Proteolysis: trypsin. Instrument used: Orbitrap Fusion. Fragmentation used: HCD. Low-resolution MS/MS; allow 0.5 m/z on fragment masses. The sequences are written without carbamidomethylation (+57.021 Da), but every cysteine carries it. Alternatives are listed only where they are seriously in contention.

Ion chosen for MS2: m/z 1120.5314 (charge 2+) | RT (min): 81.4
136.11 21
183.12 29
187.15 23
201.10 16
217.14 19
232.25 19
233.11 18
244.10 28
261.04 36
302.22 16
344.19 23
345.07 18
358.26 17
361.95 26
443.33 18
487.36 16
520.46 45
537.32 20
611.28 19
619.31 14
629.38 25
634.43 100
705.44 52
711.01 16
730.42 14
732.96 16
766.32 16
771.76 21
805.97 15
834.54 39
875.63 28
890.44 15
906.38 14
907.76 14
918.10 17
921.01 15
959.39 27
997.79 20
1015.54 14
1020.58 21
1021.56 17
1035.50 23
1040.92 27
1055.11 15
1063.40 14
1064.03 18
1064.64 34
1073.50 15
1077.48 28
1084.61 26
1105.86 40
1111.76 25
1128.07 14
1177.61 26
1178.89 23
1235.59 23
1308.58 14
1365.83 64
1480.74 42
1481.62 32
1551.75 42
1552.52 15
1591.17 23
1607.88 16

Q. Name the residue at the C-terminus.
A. R = arginine.

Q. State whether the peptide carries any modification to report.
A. The answer is no.

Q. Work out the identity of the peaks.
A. 232.25 [y2+]; 537.32 [y5+]; 634.43 [y6+]; 705.44 [y7+]; 834.54 [y8+]; 1064.64 [y10+]; 1177.61 [y11+]; 1308.58 [y12+]; 1365.83 [y13+]; 1480.74 [y14+]; 1551.75 [y15+]; 1015.54 [y19++]; 1064.03 [y20++]; 875.63 [b8+]; 183.12 [a2+]; 1111.76 [precursor-H2O++]; 136.11 [imm(Y)]; 1481.62 [y14+ 13C]

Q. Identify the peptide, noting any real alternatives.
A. IPYTVDADGMLTEEAPGFTGR (confidence 0.99)

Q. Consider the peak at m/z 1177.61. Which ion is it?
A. m/z 1177.61 is identified as y11+, representing the last 11 residues (LTEEAPGFTGR), charge 1+.